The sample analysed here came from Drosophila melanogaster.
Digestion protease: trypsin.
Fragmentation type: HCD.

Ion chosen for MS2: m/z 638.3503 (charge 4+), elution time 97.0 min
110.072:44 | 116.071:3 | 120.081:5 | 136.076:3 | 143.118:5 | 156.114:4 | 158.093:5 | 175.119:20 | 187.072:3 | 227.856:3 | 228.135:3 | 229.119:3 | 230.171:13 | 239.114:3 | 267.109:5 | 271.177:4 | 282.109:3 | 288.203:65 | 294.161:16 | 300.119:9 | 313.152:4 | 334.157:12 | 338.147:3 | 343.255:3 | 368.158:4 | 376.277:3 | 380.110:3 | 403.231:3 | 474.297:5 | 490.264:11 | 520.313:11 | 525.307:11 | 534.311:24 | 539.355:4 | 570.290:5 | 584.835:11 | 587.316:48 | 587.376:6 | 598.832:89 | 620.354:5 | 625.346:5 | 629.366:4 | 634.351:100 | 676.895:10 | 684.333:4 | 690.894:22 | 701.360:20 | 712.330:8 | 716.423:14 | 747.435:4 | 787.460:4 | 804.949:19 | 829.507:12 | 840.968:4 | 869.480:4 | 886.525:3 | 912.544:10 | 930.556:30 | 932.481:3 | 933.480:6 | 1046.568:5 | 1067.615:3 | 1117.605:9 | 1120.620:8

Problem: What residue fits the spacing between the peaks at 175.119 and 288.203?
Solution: Gap 113.084: leucine or isoleucine (L/I), residue mass 113.084.

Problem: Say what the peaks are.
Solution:
b9++: 634.35
b8++: 598.83
y2: 288.20
y5: 587.32
immonium H: 110.07
b6: 930.56
b7++: 534.31
b10++: 690.89
y1: 175.12
y6: 701.36
b12++: 804.95
y5++: 294.16
b4: 716.42
whole tag: 230.17
b5: 829.51
y4: 490.26
b7-H2O++: 525.31
b6-H2O: 912.54
int(PSD): 300.12
b3: 587.38
b2: 474.30
int(HE): 267.11
y1-NH3: 158.09
y5-NH3: 570.29
b9-H2O++: 625.35
y6-NH3: 684.33
y2-NH3: 271.18
int(THE): 368.16
b11++: 747.44
y3: 403.23
int(TH): 239.11
int(LN): 228.14
b7: 1067.62
int(ID): 229.12
int(DA): 187.07
int(PSD-H2O): 282.11
int(HEA): 338.15

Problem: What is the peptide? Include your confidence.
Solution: (+229.16)-MLLELTHEAIIDAGLNPSDLR
Match confidence: very strong, 98%

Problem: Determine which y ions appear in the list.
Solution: y1, y2, y3, y4, y5 and y6.